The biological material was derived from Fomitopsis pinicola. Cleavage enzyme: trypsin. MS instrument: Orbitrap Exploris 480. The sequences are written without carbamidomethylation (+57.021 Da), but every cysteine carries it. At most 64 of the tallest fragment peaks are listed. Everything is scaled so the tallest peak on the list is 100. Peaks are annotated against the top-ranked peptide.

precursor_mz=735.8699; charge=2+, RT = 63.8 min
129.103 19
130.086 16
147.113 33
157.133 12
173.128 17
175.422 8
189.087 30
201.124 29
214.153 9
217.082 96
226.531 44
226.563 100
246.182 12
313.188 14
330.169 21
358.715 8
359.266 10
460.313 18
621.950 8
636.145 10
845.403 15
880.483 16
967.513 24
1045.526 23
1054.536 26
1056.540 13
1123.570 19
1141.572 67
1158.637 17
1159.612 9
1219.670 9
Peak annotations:
147.113	y1 +K
246.182	y2 +V
359.266	y3 +L
460.313	y4 +T
880.483	y7 +TTW(+31.99)
967.513	y8 +S
1054.536	y9 +S
1141.572	y10 +S
217.082	b2 +TD
330.169	b3 +I
129.103	y1-18
130.086	y1-17
1123.570	y10-18
189.087	a2
173.128	int IS-28
201.124	int IS
Ranked matches:
#1 TDISSSTTW(+31.99)TLVK 85%
Intensity explained: 60%
Bonds covered: 9 of 12
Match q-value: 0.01
From protein: tripeptidyl-peptidase II (FOMPIDRAFT_1109679, S8ET86)
Position in protein: 253-265
Observed mass: 1469.725 Da
Order not fixed by the main ion series: T1-D2, T7-W9